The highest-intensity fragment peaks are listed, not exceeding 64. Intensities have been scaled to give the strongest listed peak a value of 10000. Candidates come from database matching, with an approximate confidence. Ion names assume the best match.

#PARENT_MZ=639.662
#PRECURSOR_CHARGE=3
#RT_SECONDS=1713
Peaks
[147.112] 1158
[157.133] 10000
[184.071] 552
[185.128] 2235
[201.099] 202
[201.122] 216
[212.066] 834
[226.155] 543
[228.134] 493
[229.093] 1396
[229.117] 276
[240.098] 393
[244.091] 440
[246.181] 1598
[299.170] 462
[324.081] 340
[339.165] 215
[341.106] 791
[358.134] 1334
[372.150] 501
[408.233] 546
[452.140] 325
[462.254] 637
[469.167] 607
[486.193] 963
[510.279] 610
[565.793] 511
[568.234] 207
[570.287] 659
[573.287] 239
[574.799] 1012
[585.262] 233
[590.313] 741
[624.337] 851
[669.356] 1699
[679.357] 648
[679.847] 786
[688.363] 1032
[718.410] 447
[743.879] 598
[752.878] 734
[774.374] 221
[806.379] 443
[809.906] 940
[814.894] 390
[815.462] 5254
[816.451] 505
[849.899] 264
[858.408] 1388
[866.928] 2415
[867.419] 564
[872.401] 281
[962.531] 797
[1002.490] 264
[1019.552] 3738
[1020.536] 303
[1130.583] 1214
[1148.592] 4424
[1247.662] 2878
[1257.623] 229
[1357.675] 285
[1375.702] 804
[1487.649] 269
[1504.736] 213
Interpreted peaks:
* 147.112 = y_1 +K
* 246.181 = y_2 +V
* 462.254 = y_4 +SE
* 590.313 = y_5 +Q
* 718.410 = y_6 +K
* 815.462 = y_7 +P
* 408.233 = y_7 2+
* 962.531 = y_8 +F
* 1019.552 = y_9 +G
* 510.279 = y_9 2+
* 1148.592 = y_10 +E
* 574.799 = y_10 2+
* 1247.662 = y_11 +V
* 624.337 = y_11 2+
* 688.363 = y_12 2+ +Q
* 752.878 = y_13 2+ +E
* 809.906 = y_14 2+ +N
* 866.928 = y_15 2+ +N
* 185.128 = b_2 +AI
* 299.170 = b_3 +N
* 573.287 = y_5-NH3
* 1130.583 = y_10-H2O
* 565.793 = y_10-H2O 2+
* 679.357 = y_12-H2O 2+
* 679.847 = y_12-NH3 2+
* 743.879 = y_13-H2O 2+
* 858.408 = y_15-NH3 2+
* 157.133 = a_2
* 201.099 = NN-CO internal
* 201.122 = VE-CO internal
* 226.155 = PK internal
* 228.134 = IN internal
* 229.093 = NN internal
* 229.117 = VE internal
* 244.091 = NE internal
* 358.134 = NNE internal
* 372.150 = NEQ internal
* 486.193 = NNEQ internal
* 570.287 = PKQSE internal
* 669.356 = PKQSEV internal
ID: AINNEQVEGFPKQSEVK
How sure: 99%
Modified residues: none
Cleavages seen: 14 of 16
Protein: Elongation factor 3 (SMACR_03040, A0A8S8ZNZ7)
Position in protein: 482-498
Protein's organism: Sordaria macrospora

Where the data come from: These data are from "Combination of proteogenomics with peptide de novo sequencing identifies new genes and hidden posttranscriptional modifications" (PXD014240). The sample was prepared from Sordaria macrospora. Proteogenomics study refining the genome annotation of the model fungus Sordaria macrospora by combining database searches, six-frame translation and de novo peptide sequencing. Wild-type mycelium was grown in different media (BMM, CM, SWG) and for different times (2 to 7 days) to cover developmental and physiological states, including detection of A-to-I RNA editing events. Proteins were digested with trypsin.